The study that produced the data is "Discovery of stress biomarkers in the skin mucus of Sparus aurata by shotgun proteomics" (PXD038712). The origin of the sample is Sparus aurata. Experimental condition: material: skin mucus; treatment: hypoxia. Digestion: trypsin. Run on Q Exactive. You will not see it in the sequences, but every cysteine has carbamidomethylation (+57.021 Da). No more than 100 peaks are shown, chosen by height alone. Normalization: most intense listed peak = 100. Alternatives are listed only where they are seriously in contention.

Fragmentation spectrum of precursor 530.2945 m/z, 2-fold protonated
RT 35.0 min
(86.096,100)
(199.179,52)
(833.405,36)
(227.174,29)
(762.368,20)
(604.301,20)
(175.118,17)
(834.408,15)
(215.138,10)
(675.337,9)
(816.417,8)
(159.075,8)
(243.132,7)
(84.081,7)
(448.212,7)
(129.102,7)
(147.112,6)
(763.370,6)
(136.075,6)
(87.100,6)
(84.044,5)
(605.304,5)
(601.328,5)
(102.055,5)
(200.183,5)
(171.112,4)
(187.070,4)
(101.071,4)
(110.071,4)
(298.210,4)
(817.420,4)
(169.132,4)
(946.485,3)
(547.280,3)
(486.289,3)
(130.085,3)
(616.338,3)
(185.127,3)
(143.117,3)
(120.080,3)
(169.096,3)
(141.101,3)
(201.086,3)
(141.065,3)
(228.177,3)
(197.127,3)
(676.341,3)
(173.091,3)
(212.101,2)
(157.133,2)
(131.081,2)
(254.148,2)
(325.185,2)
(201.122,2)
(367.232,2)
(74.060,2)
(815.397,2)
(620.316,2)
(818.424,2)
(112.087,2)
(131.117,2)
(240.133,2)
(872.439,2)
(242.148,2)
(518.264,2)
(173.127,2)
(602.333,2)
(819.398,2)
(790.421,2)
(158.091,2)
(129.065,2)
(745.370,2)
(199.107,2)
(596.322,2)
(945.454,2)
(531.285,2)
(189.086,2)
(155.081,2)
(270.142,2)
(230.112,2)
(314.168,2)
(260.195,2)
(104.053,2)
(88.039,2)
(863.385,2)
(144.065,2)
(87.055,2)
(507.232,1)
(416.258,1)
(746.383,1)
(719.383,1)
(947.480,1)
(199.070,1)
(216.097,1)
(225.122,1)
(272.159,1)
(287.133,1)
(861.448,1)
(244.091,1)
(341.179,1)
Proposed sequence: LLASAGVSADR (99%)
PTMs: none
Elemental formula: C44H78N14O16
Calculated monoisotopic mass: 1058.5720 Da
Precursor error: +2.3 ppm
Bond coverage: 8 of 10
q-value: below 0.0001
Species: Sparus aurata
Interpreted peaks:
| m/z | ion |
|---|---|
| 175.12 | y1 |
| 448.21 | y4 |
| 547.28 | y5 |
| 604.30 | y6 |
| 675.34 | y7 |
| 762.37 | y8 |
| 833.41 | y9 |
| 946.49 | y10 |
| 227.17 | b2 |
| 298.21 | b3 |
| 158.09 | y1-NH3 |
| 815.40 | y9-H2O |
| 367.23 | b4-H2O |
| 199.18 | a2 |
| 101.07 | int(AG-CO) |
| 129.07 | int(AG) |
| 131.08 | int(AS-CO) |
| 141.07 | int(AS-H2O) |
| 157.13 | int(LA-CO) |
| 159.08 | int(AS) |
| 185.13 | int(LA) |
| 187.07 | int(AD) |
| 212.10 | int(ASA-H2O) |
| 216.10 | int(SAG) |
| 230.11 | int(ASA) |
| 254.15 | int(LAS-H2O) |
| 272.16 | int(LAS) |
| 287.13 | int(ASAG) |
| 86.10 | immonium L/I |
| 88.04 | immonium D |
| 112.09 | immonium R-NH3 |
| 87.10 | immonium L/I isotope |
| 200.18 | a2 isotope |
| 228.18 | b2 isotope |
| 605.30 | y6 isotope |
| 676.34 | y7 isotope |
| 763.37 | y8 isotope |
| 834.41 | y9 isotope |
| 947.48 | y10 isotope |